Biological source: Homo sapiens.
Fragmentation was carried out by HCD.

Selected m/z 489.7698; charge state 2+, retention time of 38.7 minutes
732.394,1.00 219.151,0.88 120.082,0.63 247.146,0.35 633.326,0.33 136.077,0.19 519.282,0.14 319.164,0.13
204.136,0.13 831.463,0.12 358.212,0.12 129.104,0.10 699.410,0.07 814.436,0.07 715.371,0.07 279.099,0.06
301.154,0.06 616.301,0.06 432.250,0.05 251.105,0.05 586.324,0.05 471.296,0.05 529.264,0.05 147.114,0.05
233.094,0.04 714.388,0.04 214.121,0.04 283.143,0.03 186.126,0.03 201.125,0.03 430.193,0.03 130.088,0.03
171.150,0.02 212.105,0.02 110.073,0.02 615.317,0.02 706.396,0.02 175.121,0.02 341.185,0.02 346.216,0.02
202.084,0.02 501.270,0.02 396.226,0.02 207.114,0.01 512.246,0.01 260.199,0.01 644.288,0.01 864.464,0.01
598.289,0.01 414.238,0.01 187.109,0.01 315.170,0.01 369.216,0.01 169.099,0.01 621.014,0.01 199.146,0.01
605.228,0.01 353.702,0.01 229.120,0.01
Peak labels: 147.11 = y1 | 204.14 = y2 | 319.16 = y3 | 432.25 = y4 | 519.28 = y5 | 633.33 = y6 | 732.39 = y7 | 831.46 = y8 | 247.15 = b2 | 346.22 = b3 | 129.10 = y1-H2O | 130.09 = y1-NH3 | 186.13 = y2-H2O | 187.11 = y2-NH3 | 301.15 = y3-H2O | 414.24 = y4-H2O | 501.27 = y5-H2O | 615.32 = y6-H2O | 616.30 = y6-NH3 | 714.39 = y7-H2O | 715.37 = y7-NH3 | 814.44 = y8-NH3 | 219.15 = a2 | 171.15 = int VV-CO | 199.15 = int VV | 201.13 = int SL | 202.08 = int NS | 214.12 = int VN | 229.12 = int LD | 315.17 = int NSL | 430.19 = int NSLD | 120.08 = imm F
Rank 1: FVVNSLDGK 0.99
Mods: none
Theoretical neutral mass: 977.5182 Da
Precursor error: +7.0 ppm
Protein's organism: Homo sapiens
Order taken from the database: none